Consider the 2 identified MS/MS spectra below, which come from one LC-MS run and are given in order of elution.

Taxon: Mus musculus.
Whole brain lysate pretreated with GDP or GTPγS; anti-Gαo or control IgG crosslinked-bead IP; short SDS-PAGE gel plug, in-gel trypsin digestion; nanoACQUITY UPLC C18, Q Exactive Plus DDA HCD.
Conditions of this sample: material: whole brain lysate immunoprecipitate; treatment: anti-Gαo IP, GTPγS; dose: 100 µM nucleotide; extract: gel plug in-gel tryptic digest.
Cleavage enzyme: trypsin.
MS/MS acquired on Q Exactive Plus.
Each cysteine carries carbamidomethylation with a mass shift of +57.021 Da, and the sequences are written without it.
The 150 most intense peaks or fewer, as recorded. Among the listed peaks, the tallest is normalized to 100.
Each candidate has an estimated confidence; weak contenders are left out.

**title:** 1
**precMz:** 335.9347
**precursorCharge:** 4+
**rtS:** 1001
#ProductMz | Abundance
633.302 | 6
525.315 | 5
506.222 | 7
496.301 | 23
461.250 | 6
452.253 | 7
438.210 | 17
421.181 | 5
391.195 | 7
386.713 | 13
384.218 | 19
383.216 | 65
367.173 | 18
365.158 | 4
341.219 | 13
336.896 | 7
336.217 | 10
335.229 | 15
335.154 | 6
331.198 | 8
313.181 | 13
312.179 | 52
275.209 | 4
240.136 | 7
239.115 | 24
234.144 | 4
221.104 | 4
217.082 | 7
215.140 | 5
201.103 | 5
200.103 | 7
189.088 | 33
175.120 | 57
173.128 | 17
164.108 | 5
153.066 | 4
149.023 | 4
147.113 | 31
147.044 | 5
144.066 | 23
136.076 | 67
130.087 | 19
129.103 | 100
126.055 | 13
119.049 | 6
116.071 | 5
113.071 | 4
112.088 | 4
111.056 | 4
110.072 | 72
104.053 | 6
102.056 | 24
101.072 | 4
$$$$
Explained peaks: imm(Q) (101.072), imm(E) (102.056), imm(H) (110.072), b2-H2O²⁺ (111.056), y1-H2O (129.103), y1-NH3 (130.087), y1 (147.113), b2-H2O (221.104), b2 (239.115), y2 (275.209), y5²⁺ (331.198), b3 (367.173), y6-H2O²⁺ (386.713), b4-NH3 (421.181), b4 (438.210)
Sequences that fit:
  THQALEEEKKK - 0.99
Formula: C57H97N17O20

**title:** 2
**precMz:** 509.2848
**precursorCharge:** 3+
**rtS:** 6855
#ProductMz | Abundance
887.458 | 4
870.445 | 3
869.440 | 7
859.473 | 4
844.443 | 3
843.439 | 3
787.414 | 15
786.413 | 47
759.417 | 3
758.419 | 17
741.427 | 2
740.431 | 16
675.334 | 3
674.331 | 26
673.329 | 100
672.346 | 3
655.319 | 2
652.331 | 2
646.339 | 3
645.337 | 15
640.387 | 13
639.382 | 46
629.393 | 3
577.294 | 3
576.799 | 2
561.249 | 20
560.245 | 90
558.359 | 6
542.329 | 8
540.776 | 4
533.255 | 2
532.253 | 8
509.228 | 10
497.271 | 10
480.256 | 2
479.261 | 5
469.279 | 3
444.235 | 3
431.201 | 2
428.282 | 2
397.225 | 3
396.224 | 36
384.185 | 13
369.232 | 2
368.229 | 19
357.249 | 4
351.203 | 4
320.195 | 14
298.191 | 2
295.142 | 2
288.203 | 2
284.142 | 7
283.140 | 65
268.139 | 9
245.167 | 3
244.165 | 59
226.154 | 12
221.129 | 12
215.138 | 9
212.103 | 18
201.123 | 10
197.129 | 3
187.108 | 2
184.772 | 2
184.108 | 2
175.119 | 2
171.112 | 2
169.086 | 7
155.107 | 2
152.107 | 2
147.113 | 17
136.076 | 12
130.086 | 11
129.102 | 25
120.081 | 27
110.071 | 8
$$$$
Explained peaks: y1-H2O (129.102), y1-NH3 (130.086), imm(Y) (136.076), y1 (147.113), int. PN-CO (184.108), int. LT-H2O (197.129), int. PN (212.103), int. LT (215.138), y2-H2O (226.154), y2 (244.165), y2 M+1 (245.167), b2 (268.139), int. PNA (283.140), int. PNA M+1 (284.142), y6²⁺ (320.195), y3 (357.249), int. TPNA (384.185), int. PNAI (396.224), int. PNAI M+1 (397.225), y4 (428.282), b3 (431.201), b7²⁺ (444.235), a4 (532.253), a4 M+1 (533.255), b9-H2O²⁺ (540.776), y5 (542.329), b4 (560.245), b4 M+1 (561.249), y6 (639.382), y6 M+1 (640.387), a5 (645.337), a5 M+1 (646.339), b5-H2O (655.319), b5 (673.329), b5 M+1 (674.331), b5 M+2 (675.334), y7 (740.431), a6 (758.419), a6 M+1 (759.417), b6 (786.413), b6 M+1 (787.414), b7 (887.458)
Sequences that fit:
  (-17.03)-QRYEILTPNAIPK - 0.99
Formula: C70H112N18O20